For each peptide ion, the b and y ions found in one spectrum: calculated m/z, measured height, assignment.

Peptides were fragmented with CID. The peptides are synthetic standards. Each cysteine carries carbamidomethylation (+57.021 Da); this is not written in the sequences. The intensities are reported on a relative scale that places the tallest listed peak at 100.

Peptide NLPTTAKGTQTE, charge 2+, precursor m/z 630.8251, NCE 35
moz:228.134, h:5.7, label:b2
moz:249.108, h:1.9, label:y2
moz:325.187, h:0.7, label:b3
moz:332.169, h:0.1, label:y6(2+)
moz:377.167, h:0.6, label:y3
moz:418.211, h:0.1, label:y8(2+)
moz:426.235, h:0.3, label:b4
moz:478.214, h:0.2, label:y4
moz:506.775, h:0.2, label:b10(2+)
moz:517.262, h:100.0, label:y10(2+)
moz:527.282, h:0.6, label:b5
moz:535.236, h:1.9, label:y5
moz:557.299, h:4.2, label:b11(2+)
moz:573.804, h:1.6, label:y11(2+)
moz:598.320, h:2.2, label:b6
moz:663.331, h:3.3, label:y6
moz:726.414, h:1.5, label:b7
moz:734.368, h:1.9, label:y7
moz:783.436, h:0.3, label:b8
moz:835.416, h:1.9, label:y8
moz:884.484, h:1.3, label:b9
moz:936.463, h:1.2, label:y9
moz:1012.542, h:4.5, label:b10
moz:1033.516, h:35.1, label:y10
moz:1113.590, h:0.4, label:b11

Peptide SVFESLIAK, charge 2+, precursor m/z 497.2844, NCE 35
moz:147.113, h:0.4, label:y1
moz:187.108, h:22.3, label:b2
moz:218.150, h:2.5, label:y2
moz:266.179, h:0.1, label:y5(2+)
moz:331.234, h:2.8, label:y3
moz:334.176, h:4.2, label:b3
moz:404.234, h:41.4, label:y7(2+)
moz:444.318, h:2.0, label:y4
moz:453.768, h:1.0, label:y8(2+)
moz:463.219, h:3.1, label:b4
moz:531.350, h:8.2, label:y5
moz:550.251, h:0.9, label:b5
moz:660.393, h:11.9, label:y6
moz:663.335, h:1.3, label:b6
moz:776.419, h:2.1, label:b7
moz:807.461, h:100.0, label:y7
moz:847.456, h:1.3, label:b8
moz:906.529, h:0.1, label:y8

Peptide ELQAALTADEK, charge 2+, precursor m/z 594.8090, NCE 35
moz:243.134, h:3.6, label:b2
moz:276.155, h:6.1, label:y2
moz:338.679, h:0.1, label:y6(2+)
moz:371.193, h:6.8, label:b3
moz:374.198, h:0.3, label:y7(2+)
moz:391.182, h:18.9, label:y3
moz:409.716, h:0.1, label:y8(2+)
moz:442.230, h:5.6, label:b4
moz:462.219, h:29.3, label:y4
moz:473.746, h:24.5, label:y9(2+)
moz:513.267, h:12.9, label:b5
moz:530.288, h:2.0, label:y10(2+)
moz:563.267, h:94.8, label:y5
moz:626.351, h:13.3, label:b6
moz:676.351, h:100.0, label:y6
moz:727.398, h:8.0, label:b7
moz:747.388, h:56.6, label:y7
moz:798.436, h:5.2, label:b8
moz:818.425, h:52.8, label:y8
moz:913.463, h:3.9, label:b9
moz:946.484, h:18.9, label:y9
moz:1042.505, h:1.9, label:b10
moz:1059.568, h:0.1, label:y10

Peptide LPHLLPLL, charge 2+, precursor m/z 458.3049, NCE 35
moz:132.102, h:6.0, label:y1
moz:211.144, h:11.9, label:b2
moz:231.147, h:0.6, label:b4(2+)
moz:245.186, h:10.6, label:y2
moz:287.689, h:0.3, label:b5(2+)
moz:336.216, h:28.2, label:b6(2+)
moz:342.239, h:93.9, label:y3
moz:348.203, h:6.1, label:b3
moz:353.237, h:1.0, label:y6(2+)
moz:392.758, h:100.0, label:b7(2+)
moz:461.287, h:1.2, label:b4
moz:568.407, h:2.1, label:y5
moz:574.371, h:96.5, label:b5
moz:671.424, h:21.0, label:b6
moz:705.466, h:1.4, label:y6
moz:784.508, h:97.0, label:b7
moz:802.519, h:2.2, label:y7

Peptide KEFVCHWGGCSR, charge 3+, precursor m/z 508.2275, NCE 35
moz:175.119, h:1.0, label:y1
moz:203.110, h:2.2, label:b3(2+)
moz:240.105, h:4.3, label:y4(2+)
moz:258.145, h:2.5, label:b2
moz:262.151, h:1.3, label:y2
moz:268.616, h:0.1, label:y5(2+)
moz:332.660, h:0.2, label:b5(2+)
moz:361.656, h:12.0, label:y6(2+)
moz:401.189, h:11.6, label:b6(2+)
moz:405.213, h:2.6, label:b3
moz:422.182, h:2.6, label:y3
moz:430.185, h:8.8, label:y7(2+)
moz:479.203, h:11.3, label:y4
moz:494.229, h:24.8, label:b7(2+)
moz:522.740, h:2.3, label:b8(2+)
moz:536.225, h:70.7, label:y5
moz:551.250, h:16.6, label:b9(2+)
moz:559.735, h:10.0, label:y9(2+)
moz:633.269, h:62.3, label:y10(2+)
moz:664.312, h:7.3, label:b5
moz:674.782, h:1.6, label:b11(2+)
moz:697.790, h:100.0, label:y11(2+)
moz:722.304, h:34.4, label:y6
moz:801.371, h:22.8, label:b6
moz:859.363, h:6.0, label:y7
moz:987.451, h:0.1, label:b7
moz:1019.393, h:1.4, label:y8
moz:1101.493, h:0.1, label:b9
moz:1118.462, h:0.1, label:y9

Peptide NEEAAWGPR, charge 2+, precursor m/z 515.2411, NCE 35
moz:175.119, h:3.6, label:y1
moz:244.093, h:38.1, label:b2
moz:258.140, h:0.4, label:y4(2+)
moz:272.172, h:15.6, label:y2
moz:329.177, h:89.0, label:y6(2+)
moz:329.193, h:89.0, label:y3
moz:373.135, h:26.1, label:b3
moz:393.698, h:0.9, label:y7(2+)
moz:444.173, h:22.8, label:b4
moz:458.220, h:5.8, label:y8(2+)
moz:515.210, h:0.7, label:b5
moz:515.273, h:0.7, label:y4
moz:586.310, h:44.1, label:y5
moz:657.347, h:58.0, label:y6
moz:701.289, h:41.2, label:b6
moz:758.310, h:8.7, label:b7
moz:786.389, h:100.0, label:y7
moz:855.363, h:1.8, label:b8
moz:915.432, h:0.6, label:y8

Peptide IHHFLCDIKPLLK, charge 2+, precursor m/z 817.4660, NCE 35
moz:251.150, h:10.4, label:b2
moz:260.197, h:1.5, label:y2
moz:356.260, h:0.2, label:y6(2+)
moz:373.281, h:1.6, label:y3
moz:388.209, h:12.0, label:b3
moz:462.213, h:1.0, label:b7(2+)
moz:470.334, h:29.2, label:y4
moz:535.278, h:7.2, label:b4
moz:550.331, h:0.6, label:y9(2+)
moz:582.803, h:1.6, label:b9(2+)
moz:598.429, h:9.1, label:y5
moz:623.865, h:3.9, label:y10(2+)
moz:631.329, h:1.4, label:b10(2+)
moz:648.362, h:9.9, label:b5
moz:687.871, h:5.0, label:b11(2+)
moz:692.394, h:100.0, label:y11(2+)
moz:711.513, h:27.5, label:y6
moz:744.413, h:25.0, label:b12(2+)
moz:760.924, h:21.0, label:y12(2+)
moz:808.392, h:47.9, label:b6
moz:826.540, h:3.9, label:y7
moz:923.419, h:23.1, label:b7
moz:986.570, h:11.8, label:y8
moz:1036.503, h:22.7, label:b8
moz:1099.654, h:21.7, label:y9
moz:1164.598, h:21.4, label:b9
moz:1246.723, h:22.4, label:y10
moz:1261.651, h:0.7, label:b10
moz:1374.735, h:2.1, label:b11
moz:1383.782, h:23.9, label:y11
moz:1487.819, h:1.8, label:b12

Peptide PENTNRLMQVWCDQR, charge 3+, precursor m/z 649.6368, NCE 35
moz:227.103, h:15.2, label:b2
moz:303.178, h:30.9, label:y2
moz:341.146, h:4.9, label:b3
moz:356.672, h:3.4, label:b6(2+)
moz:382.661, h:2.4, label:y5(2+)
moz:413.214, h:7.2, label:b7(2+)
moz:418.204, h:7.4, label:y3
moz:432.195, h:10.9, label:y6(2+)
moz:442.193, h:5.2, label:b4
moz:478.735, h:12.5, label:b8(2+)
moz:496.224, h:6.9, label:y7(2+)
moz:542.764, h:36.6, label:b9(2+)
moz:561.745, h:8.6, label:y8(2+)
moz:578.235, h:46.2, label:y4
moz:592.298, h:51.3, label:b10(2+)
moz:618.287, h:16.9, label:y9(2+)
moz:685.338, h:17.4, label:b11(2+)
moz:696.337, h:6.7, label:y10(2+)
moz:712.337, h:9.2, label:b6
moz:753.359, h:9.7, label:y11(2+)
moz:764.314, h:60.4, label:y5
moz:765.353, h:24.8, label:b12(2+)
moz:803.883, h:7.0, label:y12(2+)
moz:822.867, h:33.8, label:b13(2+)
moz:825.421, h:9.5, label:b7
moz:860.904, h:100.0, label:y13(2+)
moz:863.383, h:24.3, label:y6
moz:886.896, h:13.7, label:b14(2+)
moz:925.425, h:34.7, label:y14(2+)
moz:956.462, h:19.9, label:b8
moz:991.441, h:8.0, label:y7
moz:1084.520, h:9.1, label:b9
moz:1122.482, h:5.2, label:y8
moz:1183.589, h:9.4, label:b10
moz:1529.699, h:1.0, label:b12

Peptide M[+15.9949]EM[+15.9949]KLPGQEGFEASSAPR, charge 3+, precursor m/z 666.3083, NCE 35
moz:259.140, h:3.7, label:y5(2+)
moz:272.172, h:25.7, label:y2
moz:277.085, h:8.9, label:b2
moz:333.153, h:2.0, label:b5(2+)
moz:343.209, h:26.5, label:y3
moz:359.180, h:5.6, label:y7(2+)
moz:410.191, h:5.1, label:b7(2+)
moz:424.121, h:12.1, label:b3
moz:430.241, h:40.0, label:y4
moz:432.714, h:8.2, label:y8(2+)
moz:461.225, h:8.6, label:y9(2+)
moz:474.220, h:17.9, label:b8(2+)
moz:517.273, h:80.8, label:y5
moz:538.741, h:41.4, label:b9(2+)
moz:552.216, h:33.9, label:b4
moz:567.252, h:44.0, label:b10(2+)
moz:588.310, h:100.0, label:y6
moz:618.286, h:24.2, label:y12(2+)
moz:640.786, h:46.1, label:b11(2+)
moz:665.300, h:0.7, label:b5
moz:705.307, h:74.3, label:b12(2+)
moz:717.353, h:83.1, label:y7
moz:723.355, h:11.3, label:y14(2+)
moz:740.826, h:82.3, label:b13(2+)
moz:762.352, h:20.2, label:b6
moz:784.342, h:45.9, label:b14(2+)
moz:787.402, h:15.6, label:y15(2+)
moz:819.374, h:25.5, label:b7
moz:827.858, h:30.3, label:b15(2+)
moz:860.920, h:14.1, label:y16(2+)
moz:863.377, h:56.1, label:b16(2+)
moz:864.421, h:54.8, label:y8
moz:921.442, h:58.3, label:y9
moz:925.441, h:12.5, label:y17(2+)
moz:947.432, h:19.1, label:b8
moz:1050.485, h:19.9, label:y10
moz:1076.475, h:7.4, label:b9
moz:1133.497, h:5.7, label:b10
moz:1178.544, h:1.1, label:y11
moz:1235.565, h:4.9, label:y12
moz:1280.565, h:1.3, label:b11
moz:1409.608, h:0.4, label:b12

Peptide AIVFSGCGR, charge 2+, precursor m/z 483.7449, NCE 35
moz:175.119, h:1.2, label:y1
moz:185.128, h:32.9, label:b2
moz:225.100, h:0.1, label:y4(2+)
moz:232.140, h:2.4, label:y2
moz:268.616, h:0.1, label:y5(2+)
moz:284.197, h:35.1, label:b3
moz:342.150, h:2.0, label:y6(2+)
moz:391.684, h:66.9, label:y7(2+)
moz:392.171, h:66.9, label:y3
moz:431.265, h:18.9, label:b4
moz:448.226, h:3.0, label:y8(2+)
moz:449.193, h:38.2, label:y4
moz:518.297, h:22.7, label:b5
moz:536.225, h:49.8, label:y5
moz:575.319, h:3.3, label:b6
moz:683.293, h:100.0, label:y6
moz:735.349, h:2.5, label:b7
moz:782.361, h:80.1, label:y7
moz:792.371, h:1.2, label:b8
moz:895.445, h:0.1, label:y8

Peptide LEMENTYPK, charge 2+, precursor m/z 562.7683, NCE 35
moz:243.134, h:29.9, label:b2
moz:244.166, h:14.5, label:y2
moz:374.174, h:3.1, label:b3
moz:376.185, h:1.5, label:y6(2+)
moz:407.229, h:6.8, label:y3
moz:441.705, h:10.5, label:y7(2+)
moz:503.217, h:3.6, label:b4
moz:506.226, h:1.8, label:y8(2+)
moz:508.277, h:3.2, label:y4
moz:617.260, h:1.6, label:b5
moz:622.320, h:8.3, label:y5
moz:718.308, h:3.0, label:b6
moz:751.362, h:16.1, label:y6
moz:881.371, h:9.7, label:b7
moz:882.403, h:100.0, label:y7
moz:978.424, h:2.3, label:b8
moz:1011.445, h:5.1, label:y8

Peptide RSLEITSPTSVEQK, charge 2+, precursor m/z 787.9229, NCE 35
moz:244.140, h:0.8, label:b2
moz:275.171, h:12.6, label:y2
moz:357.224, h:4.6, label:b3
moz:394.219, h:0.8, label:b7(2+)
moz:404.214, h:8.5, label:y3
moz:438.227, h:0.6, label:y8(2+)
moz:486.267, h:27.9, label:b4
moz:493.269, h:1.5, label:b9(2+)
moz:503.282, h:9.4, label:y4
moz:545.293, h:1.7, label:y10(2+)
moz:586.320, h:2.6, label:b11(2+)
moz:590.314, h:17.3, label:y5
moz:599.351, h:26.0, label:b5
moz:650.841, h:2.8, label:b12(2+)
moz:666.356, h:3.4, label:y12(2+)
moz:691.362, h:5.2, label:y6
moz:700.399, h:32.6, label:b6
moz:714.870, h:3.7, label:b13(2+)
moz:875.447, h:20.3, label:y8
moz:884.484, h:1.6, label:b8
moz:976.495, h:15.9, label:y9
moz:985.531, h:20.8, label:b9
moz:1072.563, h:20.8, label:b10
moz:1089.579, h:16.9, label:y10
moz:1171.632, h:61.9, label:b11
moz:1218.621, h:1.8, label:y11
moz:1300.674, h:100.0, label:b12
moz:1331.705, h:1.6, label:y12
moz:1418.737, h:4.9, label:y13
moz:1428.733, h:28.2, label:b13